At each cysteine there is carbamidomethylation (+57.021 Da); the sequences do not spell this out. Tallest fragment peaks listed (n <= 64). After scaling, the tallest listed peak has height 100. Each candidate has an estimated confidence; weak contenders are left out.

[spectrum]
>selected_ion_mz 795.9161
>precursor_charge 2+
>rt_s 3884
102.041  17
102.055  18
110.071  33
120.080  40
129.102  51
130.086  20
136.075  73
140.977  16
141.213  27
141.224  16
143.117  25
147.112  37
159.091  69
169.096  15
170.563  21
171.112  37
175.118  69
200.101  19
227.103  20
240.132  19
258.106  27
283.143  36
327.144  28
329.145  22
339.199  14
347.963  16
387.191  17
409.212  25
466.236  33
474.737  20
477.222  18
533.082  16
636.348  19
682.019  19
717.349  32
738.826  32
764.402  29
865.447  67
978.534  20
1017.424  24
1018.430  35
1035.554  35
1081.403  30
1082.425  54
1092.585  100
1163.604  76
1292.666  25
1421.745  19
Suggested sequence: VAAGEAGGITQGIGAYR - 0.99
Calculated mass: 1589.8162 Da; Bonds covered: 12 of 16; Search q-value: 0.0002; Source protein: Translation initiation factor IF-2, chloroplastic (AXG93_2189s1110, A0A176WQT9); Protein's organism: Marchantia polymorpha; Precursor neutral mass: 1589.818 Da
Annotated peaks: 175.12 y(1)+, 409.21 y(3)+, 466.24 y(4)+, 636.35 y(6)+, 764.40 y(7)+, 865.45 y(8)+, 978.53 y(9)+, 1035.55 y(10)+, 1092.59 y(11)+, 1163.60 y(12)+, 1292.67 y(13)+, 171.11 b(2)+, 143.12 a(2)+, 200.10 AAG internal, 258.11 AGE internal, 329.15 AAGE internal, 102.06 imm. E, 136.08 imm. Y

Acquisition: The sample was taken from Marchantia polymorpha. The proteins underwent trypsin digestion. Spectra were acquired by HCD fragmentation; the instrument was Q Exactive Plus.